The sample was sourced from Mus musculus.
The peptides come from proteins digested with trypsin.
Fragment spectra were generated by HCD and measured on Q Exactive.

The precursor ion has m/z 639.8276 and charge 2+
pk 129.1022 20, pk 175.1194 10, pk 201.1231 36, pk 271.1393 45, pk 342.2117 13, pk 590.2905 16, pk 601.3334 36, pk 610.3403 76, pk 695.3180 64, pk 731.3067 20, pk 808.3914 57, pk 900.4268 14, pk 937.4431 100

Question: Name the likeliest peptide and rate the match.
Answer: VK(gg)EIGSTMSGR 99%

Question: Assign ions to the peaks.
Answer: 175.1194 y1, 695.3180 y7, 808.3914 y8, 937.4431 y9, 590.2905 y10++, 342.2117 b2

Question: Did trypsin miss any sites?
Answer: Missed sites: 0.

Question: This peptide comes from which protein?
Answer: Histone deacetylase complex subunit SAP18 (Sap18, O55128), residues 103 to 113; the same sequence is also encoded elsewhere (other genes: 1).